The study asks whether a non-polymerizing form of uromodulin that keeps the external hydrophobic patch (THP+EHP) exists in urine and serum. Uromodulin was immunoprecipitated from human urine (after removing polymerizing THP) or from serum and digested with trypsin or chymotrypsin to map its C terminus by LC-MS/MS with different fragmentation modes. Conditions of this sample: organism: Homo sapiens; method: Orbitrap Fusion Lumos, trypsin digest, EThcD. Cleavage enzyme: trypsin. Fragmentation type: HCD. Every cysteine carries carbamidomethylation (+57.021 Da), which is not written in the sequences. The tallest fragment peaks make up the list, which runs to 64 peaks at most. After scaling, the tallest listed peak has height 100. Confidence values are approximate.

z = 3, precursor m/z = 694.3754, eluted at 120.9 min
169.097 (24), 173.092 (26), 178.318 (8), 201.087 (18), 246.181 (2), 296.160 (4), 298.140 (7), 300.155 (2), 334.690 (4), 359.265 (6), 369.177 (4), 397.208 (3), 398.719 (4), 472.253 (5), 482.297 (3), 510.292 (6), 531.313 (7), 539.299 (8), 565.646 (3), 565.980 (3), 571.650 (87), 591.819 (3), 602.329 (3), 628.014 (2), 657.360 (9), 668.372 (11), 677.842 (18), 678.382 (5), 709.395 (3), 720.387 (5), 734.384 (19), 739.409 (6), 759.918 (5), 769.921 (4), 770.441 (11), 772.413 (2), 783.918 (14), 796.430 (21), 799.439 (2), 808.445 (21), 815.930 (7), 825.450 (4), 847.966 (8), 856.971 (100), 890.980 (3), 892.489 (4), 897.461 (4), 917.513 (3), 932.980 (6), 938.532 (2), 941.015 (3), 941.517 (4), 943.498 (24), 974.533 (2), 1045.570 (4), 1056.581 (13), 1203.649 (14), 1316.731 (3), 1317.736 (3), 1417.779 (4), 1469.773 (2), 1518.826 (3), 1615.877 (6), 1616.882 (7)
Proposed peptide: AEPAPPTTLFLFGAHGDLVK (confidence 99%)
Modifications: none
Intensity explained: 63%
Order taken from the database: A1-E2, G16-D17, V19-K20
Fragment annotation: 246.181 [y2]; 359.265 [y3]; 531.313 [y5]; 668.372 [y6]; 334.690 [y6++]; 739.409 [y7]; 796.430 [y8]; 398.719 [y8++]; 943.498 [y9]; 472.253 [y9++]; 1056.581 [y10]; 1203.649 [y11]; 602.329 [y11++]; 1316.731 [y12]; 1417.779 [y13]; 709.395 [y13++]; 1518.826 [y14]; 759.918 [y14++]; 1615.877 [y15]; 808.445 [y15++]; 856.971 [y16++]; 892.489 [y17++]; 941.015 [y18++]; 201.087 [b2]; 298.140 [b3]; 369.177 [b4]; 799.439 [y15-H2O++]; 847.966 [y16-H2O++]; 173.092 [a2]; 169.097 [int(PA)]; 296.160 [int(PPT)]; 300.155 [int(PTT)]; 397.208 [int(PPTT)]; 510.292 [int(PPTTL)]; 657.360 [int(PPTTLF)]; 941.517 [y18++ isotope]; 1317.736 [y12 isotope]; 1616.882 [y15 isotope]